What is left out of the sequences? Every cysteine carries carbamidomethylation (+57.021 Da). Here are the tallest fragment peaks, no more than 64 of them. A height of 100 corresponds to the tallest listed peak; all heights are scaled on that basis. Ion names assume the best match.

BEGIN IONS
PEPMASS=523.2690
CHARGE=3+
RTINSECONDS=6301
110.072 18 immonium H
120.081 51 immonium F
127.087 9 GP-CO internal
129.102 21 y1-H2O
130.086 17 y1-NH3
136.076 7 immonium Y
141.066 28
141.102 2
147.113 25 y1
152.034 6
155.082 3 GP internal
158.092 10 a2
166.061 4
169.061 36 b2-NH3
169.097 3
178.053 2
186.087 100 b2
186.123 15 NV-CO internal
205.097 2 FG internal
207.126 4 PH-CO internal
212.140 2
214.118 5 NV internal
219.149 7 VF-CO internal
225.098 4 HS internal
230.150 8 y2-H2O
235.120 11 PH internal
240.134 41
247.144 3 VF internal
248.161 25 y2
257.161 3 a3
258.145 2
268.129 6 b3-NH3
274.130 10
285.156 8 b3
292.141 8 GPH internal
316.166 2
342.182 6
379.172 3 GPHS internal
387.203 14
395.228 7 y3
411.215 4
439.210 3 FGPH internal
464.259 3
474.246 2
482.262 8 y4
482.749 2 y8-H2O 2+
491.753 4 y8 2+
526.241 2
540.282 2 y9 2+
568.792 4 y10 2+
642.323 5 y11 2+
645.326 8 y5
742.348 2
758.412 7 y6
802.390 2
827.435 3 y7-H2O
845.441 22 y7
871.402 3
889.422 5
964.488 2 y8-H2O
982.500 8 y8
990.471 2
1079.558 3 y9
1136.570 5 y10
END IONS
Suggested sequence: ANVFGPHSLYSFTK
Probability: 99%
Lower-ranked matches: none
Elemental formula: C74H106N18O20
Error: +1.3 ppm
Intensity explained: 77%
Backbone bonds with an ion: 12 of 13
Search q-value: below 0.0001
From protein: Uncharacterized protein (LtaPh_2503900, A0A640KN77)
Residues: 4-17
Order not fixed by the main ion series: A1-N2

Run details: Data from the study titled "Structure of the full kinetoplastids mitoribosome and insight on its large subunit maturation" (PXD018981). The study covers Leishmania tarentolae and Trypanosoma cruzi cruzi. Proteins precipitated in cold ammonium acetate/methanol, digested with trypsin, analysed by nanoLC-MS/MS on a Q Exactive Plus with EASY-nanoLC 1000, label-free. Proteolysis was carried out with trypsin. Note that fragmentation was by HCD.